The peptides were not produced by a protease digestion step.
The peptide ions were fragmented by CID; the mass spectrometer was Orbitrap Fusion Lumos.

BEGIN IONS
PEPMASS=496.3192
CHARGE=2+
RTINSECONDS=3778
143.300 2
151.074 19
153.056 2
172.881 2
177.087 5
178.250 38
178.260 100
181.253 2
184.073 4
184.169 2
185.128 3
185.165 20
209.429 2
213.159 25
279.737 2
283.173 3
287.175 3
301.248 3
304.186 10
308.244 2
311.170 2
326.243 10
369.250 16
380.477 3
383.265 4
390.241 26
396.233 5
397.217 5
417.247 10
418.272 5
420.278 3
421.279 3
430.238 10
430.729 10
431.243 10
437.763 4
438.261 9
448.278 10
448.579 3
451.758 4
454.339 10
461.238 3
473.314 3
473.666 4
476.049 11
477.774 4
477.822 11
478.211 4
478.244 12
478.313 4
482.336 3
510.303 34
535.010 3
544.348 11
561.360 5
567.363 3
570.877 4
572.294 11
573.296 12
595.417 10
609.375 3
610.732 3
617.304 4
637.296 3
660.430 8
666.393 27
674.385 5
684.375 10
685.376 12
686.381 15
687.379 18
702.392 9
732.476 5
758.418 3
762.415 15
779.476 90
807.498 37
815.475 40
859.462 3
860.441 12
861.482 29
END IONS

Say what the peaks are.
397.217: y(3) | 510.303: y(4) | 609.375: y(5) | 666.393: y(6) | 779.476: y(7) | 390.241: y(7)²⁺ | 213.159: b(2) | 326.243: b(3) | 383.265: b(4) | 482.336: b(5) | 595.417: b(6) | 732.476: b(7) | 185.165: a(2) | 454.339: a(5) | 369.250: int VIGV

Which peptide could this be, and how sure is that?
{"IVIGVLHQL": "99%"}

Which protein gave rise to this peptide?
Max-like protein X (MLX, Q9UH92), residues 285 to 293.

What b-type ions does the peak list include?
b2, b3, b4, b5, b6 and b7.

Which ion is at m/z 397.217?
The ion observed at m/z 397.217 is y(3). It represents the last 3 residues (HQL), charge 1+.

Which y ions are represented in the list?
y3, y4, y5, y6 and y7.